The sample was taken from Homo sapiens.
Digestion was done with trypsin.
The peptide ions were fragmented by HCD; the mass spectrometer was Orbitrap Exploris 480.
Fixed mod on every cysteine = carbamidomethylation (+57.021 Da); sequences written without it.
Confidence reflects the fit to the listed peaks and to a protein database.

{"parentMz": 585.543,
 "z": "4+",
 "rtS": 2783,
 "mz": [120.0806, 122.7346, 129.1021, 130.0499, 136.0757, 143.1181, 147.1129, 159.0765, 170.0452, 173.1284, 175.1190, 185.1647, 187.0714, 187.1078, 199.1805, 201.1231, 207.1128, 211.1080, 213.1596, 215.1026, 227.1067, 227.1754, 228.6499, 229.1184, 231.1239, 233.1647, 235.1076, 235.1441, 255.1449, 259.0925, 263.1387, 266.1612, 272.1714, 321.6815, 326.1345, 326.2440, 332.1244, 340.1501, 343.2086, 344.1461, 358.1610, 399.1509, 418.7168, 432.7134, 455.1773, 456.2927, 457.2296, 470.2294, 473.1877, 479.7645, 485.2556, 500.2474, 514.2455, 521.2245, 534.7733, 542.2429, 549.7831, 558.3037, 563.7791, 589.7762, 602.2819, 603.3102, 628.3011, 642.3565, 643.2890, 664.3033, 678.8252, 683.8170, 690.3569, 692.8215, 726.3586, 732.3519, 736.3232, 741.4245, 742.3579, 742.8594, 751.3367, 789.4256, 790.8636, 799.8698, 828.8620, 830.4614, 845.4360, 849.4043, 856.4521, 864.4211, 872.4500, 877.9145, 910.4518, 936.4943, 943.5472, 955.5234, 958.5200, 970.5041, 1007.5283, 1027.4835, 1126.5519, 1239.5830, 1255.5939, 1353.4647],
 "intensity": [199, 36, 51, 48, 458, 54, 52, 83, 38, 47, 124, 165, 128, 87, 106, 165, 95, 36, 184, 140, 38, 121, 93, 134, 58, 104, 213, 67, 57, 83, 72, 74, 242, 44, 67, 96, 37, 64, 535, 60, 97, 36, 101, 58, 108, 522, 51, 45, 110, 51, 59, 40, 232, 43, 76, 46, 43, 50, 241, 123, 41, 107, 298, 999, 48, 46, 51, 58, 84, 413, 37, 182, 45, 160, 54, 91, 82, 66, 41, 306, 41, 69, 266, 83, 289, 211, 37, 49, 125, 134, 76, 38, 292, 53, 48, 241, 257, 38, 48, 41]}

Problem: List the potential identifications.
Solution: KHPDADSLYVEEVDVGEIAPR
Estimated confidence: 0.99

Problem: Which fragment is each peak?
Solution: y1+ 175.1190 | y2+ 272.1714 | y3+ 343.2086 | y4+ 456.2927 | y4++ 228.6499 | y6+ 642.3565 | y6++ 321.6815 | y7+ 741.4245 | y8+ 856.4521 | y9+ 955.5234 | b2+ 266.1612 | b6+ 664.3033 | b7+ 751.3367 | b8+ 864.4211 | b8++ 432.7134 | b9+ 1027.4835 | b9++ 514.2455 | b10+ 1126.5519 | b10++ 563.7791 | b11+ 1255.5939 | b11++ 628.3011 | b12++ 692.8215 | b13++ 742.3579 | b14++ 799.8698 | b15++ 849.4043 | b16++ 877.9145 | y2-NH3+ 255.1449 | b12-H2O++ 683.8170 | b14-H2O++ 790.8636 | internal DA-CO 159.0765 | internal SL-CO 173.1284 | internal DA 187.0714 | internal VD-CO 187.1078 | internal SL 201.1231 | internal VE-H2O 211.1080 | internal VD 215.1026 | internal VE 229.1184 | internal YV-CO 235.1441 | internal EE 259.0925 | internal YV 263.1387 | internal EVD-H2O 326.1345 | internal VEE-H2O 340.1501 | internal EVD 344.1461 | internal VEE 358.1610 | internal PDAD 399.1509 | internal VEEV 457.2296 | internal EEVD 473.1877 | internal YVEE 521.2245 | imm. Y 136.0757 | b13++ M+1 742.8594

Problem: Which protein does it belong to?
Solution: Aminoacyl tRNA synthase complex-interacting multifunctional protein 1 (AIMP1, Q12904), residues 167 to 187.

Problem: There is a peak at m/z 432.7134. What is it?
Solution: It is b8++ at m/z 432.7134: the first 8 residues (KHPDADSL), charge 2+.

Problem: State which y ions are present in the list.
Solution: y1, y2, y3, y4, y6, y7, y8 and y9.